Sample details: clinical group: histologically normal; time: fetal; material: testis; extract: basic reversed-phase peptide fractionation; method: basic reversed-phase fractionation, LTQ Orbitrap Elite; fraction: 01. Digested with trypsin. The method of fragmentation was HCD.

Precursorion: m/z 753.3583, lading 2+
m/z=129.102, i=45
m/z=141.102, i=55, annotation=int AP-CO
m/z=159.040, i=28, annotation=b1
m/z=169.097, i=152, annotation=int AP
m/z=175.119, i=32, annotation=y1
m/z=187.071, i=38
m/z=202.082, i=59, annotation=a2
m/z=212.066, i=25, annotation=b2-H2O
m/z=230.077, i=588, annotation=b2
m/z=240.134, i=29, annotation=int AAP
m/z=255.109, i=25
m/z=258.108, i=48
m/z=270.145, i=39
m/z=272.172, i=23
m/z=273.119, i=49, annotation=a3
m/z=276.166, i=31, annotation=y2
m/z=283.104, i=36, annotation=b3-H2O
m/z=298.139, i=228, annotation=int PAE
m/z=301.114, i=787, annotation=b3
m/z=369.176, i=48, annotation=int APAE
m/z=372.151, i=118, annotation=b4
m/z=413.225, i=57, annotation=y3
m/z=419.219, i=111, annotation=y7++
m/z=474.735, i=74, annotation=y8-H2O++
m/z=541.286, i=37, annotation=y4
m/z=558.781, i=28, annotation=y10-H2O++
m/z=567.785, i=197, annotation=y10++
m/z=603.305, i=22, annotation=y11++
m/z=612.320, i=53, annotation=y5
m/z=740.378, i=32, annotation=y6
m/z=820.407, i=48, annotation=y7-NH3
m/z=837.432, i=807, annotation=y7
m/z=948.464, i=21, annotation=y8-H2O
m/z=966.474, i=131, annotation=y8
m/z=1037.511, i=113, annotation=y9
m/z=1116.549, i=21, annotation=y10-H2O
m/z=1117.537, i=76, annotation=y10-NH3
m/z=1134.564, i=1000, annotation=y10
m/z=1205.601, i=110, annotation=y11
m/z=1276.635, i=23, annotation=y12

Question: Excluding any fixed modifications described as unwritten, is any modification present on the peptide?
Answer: Yes, this peptide carries carbamylation on the N-terminus.

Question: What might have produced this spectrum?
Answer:
1. (carb)-DAAAPAEPQAQHTR, probability 99%

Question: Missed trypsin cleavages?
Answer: No.

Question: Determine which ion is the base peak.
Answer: mz=1134.564; ion=y10; description=the last 10 residues (PAEPQAQHTR), charge 1+

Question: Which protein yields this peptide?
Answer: Wolframin (WFS1, O76024), residues 56 to 69.